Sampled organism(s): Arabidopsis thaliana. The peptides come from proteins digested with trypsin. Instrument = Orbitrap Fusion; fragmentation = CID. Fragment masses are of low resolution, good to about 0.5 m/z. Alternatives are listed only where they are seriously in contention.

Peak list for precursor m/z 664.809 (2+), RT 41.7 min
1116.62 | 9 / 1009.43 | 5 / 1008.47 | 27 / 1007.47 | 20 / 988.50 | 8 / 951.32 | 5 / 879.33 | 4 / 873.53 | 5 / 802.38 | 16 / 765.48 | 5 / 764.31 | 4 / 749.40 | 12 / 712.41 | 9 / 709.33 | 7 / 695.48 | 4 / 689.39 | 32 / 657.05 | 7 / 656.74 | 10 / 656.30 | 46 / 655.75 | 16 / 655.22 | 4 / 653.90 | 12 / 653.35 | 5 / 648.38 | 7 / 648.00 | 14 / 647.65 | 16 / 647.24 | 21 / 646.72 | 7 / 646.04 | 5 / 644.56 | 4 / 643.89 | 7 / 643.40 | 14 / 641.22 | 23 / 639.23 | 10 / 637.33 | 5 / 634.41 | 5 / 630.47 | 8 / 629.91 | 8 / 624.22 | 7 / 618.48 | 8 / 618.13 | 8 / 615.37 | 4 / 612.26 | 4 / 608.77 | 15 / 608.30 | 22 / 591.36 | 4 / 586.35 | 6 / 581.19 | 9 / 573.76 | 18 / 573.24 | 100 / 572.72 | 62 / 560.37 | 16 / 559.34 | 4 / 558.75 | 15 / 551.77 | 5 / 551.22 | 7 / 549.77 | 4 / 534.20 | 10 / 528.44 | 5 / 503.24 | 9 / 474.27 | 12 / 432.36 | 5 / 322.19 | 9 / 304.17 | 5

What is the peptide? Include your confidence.
LAHGADFYC[Carbamidomethyl]FK
Match confidence: confident

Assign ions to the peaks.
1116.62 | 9 ? / 1009.43 | 5 ? / 1008.47 | 27 ? / 1007.47 | 20 y8 / 988.50 | 8 ? / 951.32 | 5 ? / 879.33 | 4 y6 / 873.53 | 5 ? / 802.38 | 16 ? / 765.48 | 5 ? / 764.31 | 4 y5 / 749.40 | 12 ? / 712.41 | 9 b7 / 709.33 | 7 ? / 695.48 | 4 ? / 689.39 | 32 ? / 657.05 | 7 ? / 656.74 | 10 ? / 656.30 | 46 ? / 655.75 | 16 prec-H2O++ / 655.22 | 4 ? / 653.90 | 12 ? / 653.35 | 5 ? / 648.38 | 7 ? / 648.00 | 14 ? / 647.65 | 16 ? / 647.24 | 21 ? / 646.72 | 7 ? / 646.04 | 5 ? / 644.56 | 4 ? / 643.89 | 7 ? / 643.40 | 14 ? / 641.22 | 23 ? / 639.23 | 10 ? / 637.33 | 5 ? / 634.41 | 5 ? / 630.47 | 8 ? / 629.91 | 8 ? / 624.22 | 7 ? / 618.48 | 8 ? / 618.13 | 8 ? / 615.37 | 4 ? / 612.26 | 4 ? / 608.77 | 15 ? / 608.30 | 22 y10++ / 591.36 | 4 ? / 586.35 | 6 ? / 581.19 | 9 ? / 573.76 | 18 ? / 573.24 | 100 y9++ / 572.72 | 62 ? / 560.37 | 16 ? / 559.34 | 4 ? / 558.75 | 15 ? / 551.77 | 5 ? / 551.22 | 7 ? / 549.77 | 4 ? / 534.20 | 10 ? / 528.44 | 5 ? / 503.24 | 9 ? / 474.27 | 12 ? / 432.36 | 5 b5-H2O / 322.19 | 9 b3 / 304.17 | 5 b3-H2O

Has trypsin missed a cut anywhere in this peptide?
None were missed.